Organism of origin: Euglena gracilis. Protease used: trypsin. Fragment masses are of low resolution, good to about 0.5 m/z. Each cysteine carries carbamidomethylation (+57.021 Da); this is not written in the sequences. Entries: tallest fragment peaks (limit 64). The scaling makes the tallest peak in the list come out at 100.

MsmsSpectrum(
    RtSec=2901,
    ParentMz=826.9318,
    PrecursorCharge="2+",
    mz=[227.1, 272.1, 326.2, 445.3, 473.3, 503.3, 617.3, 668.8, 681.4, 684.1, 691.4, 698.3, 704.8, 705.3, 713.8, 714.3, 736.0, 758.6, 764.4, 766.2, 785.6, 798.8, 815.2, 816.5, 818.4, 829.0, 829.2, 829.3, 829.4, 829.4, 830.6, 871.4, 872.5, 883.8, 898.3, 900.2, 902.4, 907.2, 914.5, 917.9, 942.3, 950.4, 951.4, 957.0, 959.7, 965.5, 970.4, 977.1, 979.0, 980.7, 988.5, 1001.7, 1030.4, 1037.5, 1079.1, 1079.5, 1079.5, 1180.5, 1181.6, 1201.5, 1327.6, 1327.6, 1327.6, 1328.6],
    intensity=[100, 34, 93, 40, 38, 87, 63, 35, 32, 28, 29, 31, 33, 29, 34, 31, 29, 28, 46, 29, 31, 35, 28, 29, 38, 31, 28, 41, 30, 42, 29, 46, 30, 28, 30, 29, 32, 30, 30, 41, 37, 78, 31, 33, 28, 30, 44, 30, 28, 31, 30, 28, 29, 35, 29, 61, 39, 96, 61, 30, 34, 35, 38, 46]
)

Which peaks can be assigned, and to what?
y4	503.3
y5 +N	617.3
y6 +F	764.4
y8 +DA	950.4
y9 +E	1079.5
y10 +T	1180.5
y11 +F	1327.6
y12²⁺ +V	713.8
b2 +LI	227.1
b3 +V	326.2
b4 +F	473.3
b8-H2O	871.4
b8-H2O M+1	872.5
y8 M+1	951.4
y10 M+1	1181.6

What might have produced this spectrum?
LIVFTEDAFNQLDK [secure, 99%]

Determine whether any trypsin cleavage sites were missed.
There are none.

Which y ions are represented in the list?
y4, y5, y6, y8, y9, y10, y11 and y12.

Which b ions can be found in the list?
b2, b3 and b4.

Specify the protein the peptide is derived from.
Large ribosomal subunit protein uL4 (A0A7L5NSZ8), residues 243 to 256.